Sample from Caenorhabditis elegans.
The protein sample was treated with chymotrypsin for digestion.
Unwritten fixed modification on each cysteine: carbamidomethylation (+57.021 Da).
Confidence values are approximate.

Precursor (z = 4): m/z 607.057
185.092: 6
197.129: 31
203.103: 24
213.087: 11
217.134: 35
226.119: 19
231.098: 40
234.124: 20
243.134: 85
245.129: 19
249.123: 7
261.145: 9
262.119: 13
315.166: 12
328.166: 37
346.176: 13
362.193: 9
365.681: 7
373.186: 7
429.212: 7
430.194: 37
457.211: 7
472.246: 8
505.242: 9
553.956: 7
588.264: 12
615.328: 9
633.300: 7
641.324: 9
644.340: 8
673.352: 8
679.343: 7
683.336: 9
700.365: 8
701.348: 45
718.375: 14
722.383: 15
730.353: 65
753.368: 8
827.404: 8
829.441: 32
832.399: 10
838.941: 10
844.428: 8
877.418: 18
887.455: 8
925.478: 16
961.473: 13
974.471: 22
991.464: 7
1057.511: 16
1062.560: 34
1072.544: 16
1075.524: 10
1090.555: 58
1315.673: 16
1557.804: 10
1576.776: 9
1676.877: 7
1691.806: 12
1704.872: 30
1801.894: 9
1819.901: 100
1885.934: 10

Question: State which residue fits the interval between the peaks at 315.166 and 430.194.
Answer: For a gap of 115.028, the match is asparagine (N) with deamidation, with residue mass 115.027.

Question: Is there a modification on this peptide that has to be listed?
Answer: Yes, namely deamidation on N4.

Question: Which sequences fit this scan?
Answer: KDAN[+0.9840]GTIKNFPGAKNFDPFTEL (0.95)

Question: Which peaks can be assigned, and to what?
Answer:
- 185.092: int(DP-CO)
- 203.103: int(TE-CO)
- 213.087: int(DP)
- 217.134: int(FP-CO)
- 226.119: b2-H2O
- 231.098: int(TE)
- 234.124: int(NF-CO)
- 243.134: y2-H2O
- 245.129: int(FP)
- 249.123: int(FT)
- 261.145: y2
- 262.119: int(NF)
- 315.166: b3
- 328.166: int(PFT-H2O)
- 346.176: int(PFT)
- 362.193: y3
- 373.186: int(FPGA)
- 430.194: b4
- 472.246: b9++
- 505.242: int(KNFD)
- 588.264: b6
- 615.328: int(PGAKNF)
- 673.352: a7
- 683.336: b7-H2O
- 701.348: b7
- 722.383: b14++
- 829.441: b8
- 844.428: b16-NH3++
- 925.478: b9-H2O
- 1062.560: a10
- 1072.544: b10-H2O
- 1090.555: b10
- 1315.673: b13
- 1557.804: b15
- 1676.877: a16
- 1704.872: b16
- 1801.894: b17-H2O
- 1819.901: b17

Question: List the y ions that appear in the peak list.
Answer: y2 and y3.